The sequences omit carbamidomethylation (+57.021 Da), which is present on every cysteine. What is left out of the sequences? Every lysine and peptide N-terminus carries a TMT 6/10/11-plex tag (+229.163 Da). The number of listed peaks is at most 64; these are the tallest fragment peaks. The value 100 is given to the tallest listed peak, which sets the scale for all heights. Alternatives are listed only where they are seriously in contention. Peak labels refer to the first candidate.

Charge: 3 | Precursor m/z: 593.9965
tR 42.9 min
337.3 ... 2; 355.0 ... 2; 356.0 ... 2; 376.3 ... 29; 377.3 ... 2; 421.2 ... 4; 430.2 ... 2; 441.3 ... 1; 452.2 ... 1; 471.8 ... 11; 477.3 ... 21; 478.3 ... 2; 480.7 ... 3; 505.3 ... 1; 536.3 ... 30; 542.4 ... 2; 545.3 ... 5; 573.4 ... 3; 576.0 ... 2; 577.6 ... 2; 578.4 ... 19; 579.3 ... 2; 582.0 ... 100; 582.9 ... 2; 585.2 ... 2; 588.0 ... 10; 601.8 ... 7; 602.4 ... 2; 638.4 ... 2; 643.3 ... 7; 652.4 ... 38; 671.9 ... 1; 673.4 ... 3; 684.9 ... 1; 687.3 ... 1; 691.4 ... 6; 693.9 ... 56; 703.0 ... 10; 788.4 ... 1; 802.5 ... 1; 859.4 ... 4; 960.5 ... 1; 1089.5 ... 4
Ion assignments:
376.3: y1 +K
477.3: y2 +T
578.4: y3 +T
691.4: y4 +L
859.4: b6
430.2: b6^2+
960.5: b7 +T
480.7: b7^2+
1089.5: b8 +E
545.3: b8^2+
601.8: b9^2+ +L
652.4: b10^2+ +T
673.4: y4-18
638.4: y10-18^2+
421.2: b6-18^2+
471.8: b7-18^2+
536.3: b8-18^2+
643.3: b10-18^2+
693.9: b11-18^2+
703.0: b11^2+ or y11-18^2+
588.0: precursor-18^3+
377.3: y1 13C
478.3: y2 13C
579.3: y3 13C
Peptide: QEEATATELTTK
Estimated confidence: 99%
Not ruled out: -
Modified residues: only the fixed ones; Share of listed intensity explained: 68%; Bonds covered: 6 of 11; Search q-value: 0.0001

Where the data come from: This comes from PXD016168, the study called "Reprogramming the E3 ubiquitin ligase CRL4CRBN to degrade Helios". The origin of the sample is Homo sapiens. Recorded for this sample: run type: fraction series; strain: Jurkat; material: cells; health: T-cell acute lymphoblastic leukemia cell line; time: 4 hours; tmt channels: vehicle (DMSO) x3, ALV1 1 µM, ALV2 1 µM; fraction: 6. Digestion enzyme: trypsin. Instrument used: Orbitrap Fusion Lumos. Fragmentation used: CID. Expect fragment mass errors of up to 0.5 m/z.